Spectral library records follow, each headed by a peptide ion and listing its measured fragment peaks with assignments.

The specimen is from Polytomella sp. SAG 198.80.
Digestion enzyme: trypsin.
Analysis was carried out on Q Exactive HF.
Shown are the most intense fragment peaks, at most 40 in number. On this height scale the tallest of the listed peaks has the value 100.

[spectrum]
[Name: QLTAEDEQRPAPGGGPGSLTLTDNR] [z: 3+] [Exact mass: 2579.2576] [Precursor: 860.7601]
Ion m/z, abundance, assignment
214.155, 2, a2
289.162, 5, y2
326.170, 1, b3-NH3
361.243, 1, 
462.292, 2, 
497.280, 2, 
505.235, 1, y4
533.330, 4, 
565.299, 5, 
583.308, 4, 
618.318, 2, y5
640.286, 1, b6-H2O
671.343, 4, y14^2
719.367, 7, y6
795.454, 1, 
816.419, 5, 
832.445, 8, y7
842.481, 4, 
848.748, 8, 
854.757, 21, p-H2O^3
888.946, 3, y18-NH3^2
897.461, 8, y18^2
919.467, 4, y8
953.479, 4, y19-NH3^2
961.985, 19, y19^2
976.500, 5, y9
998.462, 2, 
1010.985, 3, y20-NH3^2
1019.501, 33, y20^2
1053.493, 4, b9-H2O
1084.024, 25, y21^2
1119.541, 34, y22^2
1148.046, 8, 
1161.537, 8, y23-NH3^2
1170.062, 100, y23^2
1219.547, 5, 
1226.606, 8, y24^2
1244.627, 6, y13
1341.659, 10, y14
1509.737, 9, y16
Assignment confidence: high, 99%